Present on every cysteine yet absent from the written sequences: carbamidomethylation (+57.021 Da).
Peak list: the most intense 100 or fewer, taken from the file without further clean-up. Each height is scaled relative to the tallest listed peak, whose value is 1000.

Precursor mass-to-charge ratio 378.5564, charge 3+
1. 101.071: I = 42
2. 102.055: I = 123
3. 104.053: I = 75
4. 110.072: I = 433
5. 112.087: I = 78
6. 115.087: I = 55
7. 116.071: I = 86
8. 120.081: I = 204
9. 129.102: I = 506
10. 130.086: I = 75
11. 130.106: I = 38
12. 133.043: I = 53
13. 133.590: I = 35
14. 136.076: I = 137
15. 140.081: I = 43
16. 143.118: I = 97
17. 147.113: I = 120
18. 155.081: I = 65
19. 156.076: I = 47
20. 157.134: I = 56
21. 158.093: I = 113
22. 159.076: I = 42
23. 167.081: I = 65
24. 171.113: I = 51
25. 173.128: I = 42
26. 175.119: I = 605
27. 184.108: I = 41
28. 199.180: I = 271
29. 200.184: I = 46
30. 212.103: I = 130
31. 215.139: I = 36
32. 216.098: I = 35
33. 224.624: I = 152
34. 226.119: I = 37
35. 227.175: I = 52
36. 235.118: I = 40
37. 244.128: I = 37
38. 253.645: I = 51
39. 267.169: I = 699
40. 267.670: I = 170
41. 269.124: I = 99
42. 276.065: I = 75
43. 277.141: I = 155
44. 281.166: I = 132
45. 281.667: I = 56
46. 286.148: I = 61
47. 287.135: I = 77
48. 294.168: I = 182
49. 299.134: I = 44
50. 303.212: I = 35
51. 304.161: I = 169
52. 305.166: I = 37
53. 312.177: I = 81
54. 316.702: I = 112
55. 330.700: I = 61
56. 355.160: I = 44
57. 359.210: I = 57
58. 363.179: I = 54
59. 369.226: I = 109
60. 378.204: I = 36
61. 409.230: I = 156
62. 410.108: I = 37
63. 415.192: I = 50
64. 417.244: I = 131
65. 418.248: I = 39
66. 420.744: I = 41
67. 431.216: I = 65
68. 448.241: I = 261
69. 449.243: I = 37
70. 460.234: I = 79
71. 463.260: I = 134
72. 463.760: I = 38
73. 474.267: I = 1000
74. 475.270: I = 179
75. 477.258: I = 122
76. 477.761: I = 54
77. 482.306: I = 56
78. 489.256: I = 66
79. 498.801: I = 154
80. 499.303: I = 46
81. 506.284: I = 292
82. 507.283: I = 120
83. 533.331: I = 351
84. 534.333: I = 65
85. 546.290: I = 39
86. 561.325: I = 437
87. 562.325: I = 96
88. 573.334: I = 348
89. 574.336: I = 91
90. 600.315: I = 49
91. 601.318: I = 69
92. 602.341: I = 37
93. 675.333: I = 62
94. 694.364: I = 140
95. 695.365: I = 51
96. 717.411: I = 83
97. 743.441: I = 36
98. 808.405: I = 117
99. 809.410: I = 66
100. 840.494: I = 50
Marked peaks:
m/z 175.119: y1
m/z 304.161: y2
m/z 417.244: y3
m/z 474.267: y4
m/z 573.334: y5
m/z 743.441: y7
m/z 840.494: y8
m/z 498.801: y9²⁺
m/z 294.168: b2
m/z 448.241: b4
m/z 224.624: b4²⁺
m/z 561.325: b5
m/z 281.166: b5²⁺
m/z 330.700: b6²⁺
m/z 717.411: b7
m/z 359.210: b7²⁺
m/z 158.093: y1-NH3
m/z 286.148: y2-H2O
m/z 287.135: y2-NH3
m/z 277.141: b2-NH3
m/z 431.216: b4-NH3
m/z 533.331: a5
m/z 143.118: int GI-CO
m/z 155.081: int PG
m/z 171.113: int GI
m/z 102.055: immonium E
m/z 110.072: immonium H
m/z 112.087: immonium R-NH3
m/z 281.667: b5²⁺ 13C
m/z 305.166: y2 13C
m/z 418.248: y3 13C
m/z 449.243: b4 13C
m/z 475.270: y4 13C
m/z 499.303: y9²⁺ 13C
m/z 534.333: a5 13C
m/z 562.325: b5 13C
m/z 574.336: y5 13C
Assignment: HRPGIVGIER [very high]
PTMs: none
Calculated monoisotopic mass: 1132.6465 Da
Share of listed intensity explained: 51%
Bonds covered: 9 of 9
Residues whose order the peaks leave open: none

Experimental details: The sample was prepared from Dreissena rostriformis bugensis. Conditions of this sample: material: digestive gland. Protein cleavage by trypsin. The data come from Q Exactive HF-X.